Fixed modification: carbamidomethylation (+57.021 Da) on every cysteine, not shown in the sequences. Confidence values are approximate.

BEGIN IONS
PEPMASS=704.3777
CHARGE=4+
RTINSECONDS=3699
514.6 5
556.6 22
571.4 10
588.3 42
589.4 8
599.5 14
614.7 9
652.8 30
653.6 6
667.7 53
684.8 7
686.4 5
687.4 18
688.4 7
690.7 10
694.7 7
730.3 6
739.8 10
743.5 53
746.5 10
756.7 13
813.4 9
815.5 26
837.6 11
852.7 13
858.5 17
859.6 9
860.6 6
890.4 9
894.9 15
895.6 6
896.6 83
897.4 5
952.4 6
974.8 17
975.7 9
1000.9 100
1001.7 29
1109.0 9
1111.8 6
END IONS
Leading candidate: KNETDVKPDYIISSLHDLFPILEK, probability 0.99
Modifications: none
Elemental formula: C129H204N30O40
Intensity explained: 87%
Protein match: Phosphoserine phosphatase (serB, P94512)
Location: 237-260
Species: Bacillus subtilis
Observed mass: 2813.482 Da
Residues whose order the peaks leave open: E3-D5, I12-L15, P20-K24
Labelled peaks:
y5	599.5
y6	746.5
y7	859.6
y8	974.8
y9	1111.8
y9++	556.6
y13++	756.7
y14++	813.4
y15++	894.9
y16++	952.4
y17++	1000.9
y17+++	667.7
y22+++	858.5
y23+++	896.6
b5	588.3
b6	687.4
b7	815.5
b15++	852.7
b16+++	614.7
b19++	1109.0
b19+++	739.8
b5-NH3	571.4
b17+++ or b11++	652.8
y19+++ or b13-H2O++	743.5
b23+++ or y23-H2O+++	890.4
b5 iso1	589.4
b6 iso1	688.4
y7 iso1	860.6
y8 iso1	975.7

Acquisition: The sample was prepared from Bacillus subtilis subsp. subtilis str. 168. Conditions of this sample: strain: 168 trp+; material: cells (intracellular proteins); extract: Lys-C digest; method: LTQ Orbitrap Elite, CID. The peptide ions were fragmented by CID. Fragment masses are of low resolution, good to about 0.5 m/z.